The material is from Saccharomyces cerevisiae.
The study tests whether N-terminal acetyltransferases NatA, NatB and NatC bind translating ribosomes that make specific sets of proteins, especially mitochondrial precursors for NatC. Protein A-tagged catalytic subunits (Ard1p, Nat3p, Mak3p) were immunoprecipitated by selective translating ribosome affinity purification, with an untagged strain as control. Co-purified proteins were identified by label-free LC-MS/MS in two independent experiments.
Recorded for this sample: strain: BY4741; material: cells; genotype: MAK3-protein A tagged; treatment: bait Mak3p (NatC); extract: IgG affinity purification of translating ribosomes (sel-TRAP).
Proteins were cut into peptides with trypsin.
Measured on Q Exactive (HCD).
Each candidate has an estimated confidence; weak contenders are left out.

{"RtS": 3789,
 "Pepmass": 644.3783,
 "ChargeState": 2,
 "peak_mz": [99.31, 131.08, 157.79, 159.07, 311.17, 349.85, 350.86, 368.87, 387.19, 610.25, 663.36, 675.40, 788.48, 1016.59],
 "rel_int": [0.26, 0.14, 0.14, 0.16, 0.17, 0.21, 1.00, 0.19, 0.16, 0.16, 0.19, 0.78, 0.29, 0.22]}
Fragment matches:
675.40: y7
788.48: y8 +I
1016.59: y10 +DL
159.07: b2 +AS
387.19: b4 +LD
131.08: a2
Sequence: ASLDLISAISAVK
Confidence in the match: 0.90
Molecular formula: C57H102N14O19
Explained intensity: 43%
Bond coverage: 5 of 12
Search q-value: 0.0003
Protein's organism: Saccharomyces cerevisiae
Neutral mass: 1286.742 Da
Order not shown by the fragments: A1-S2, S7-K13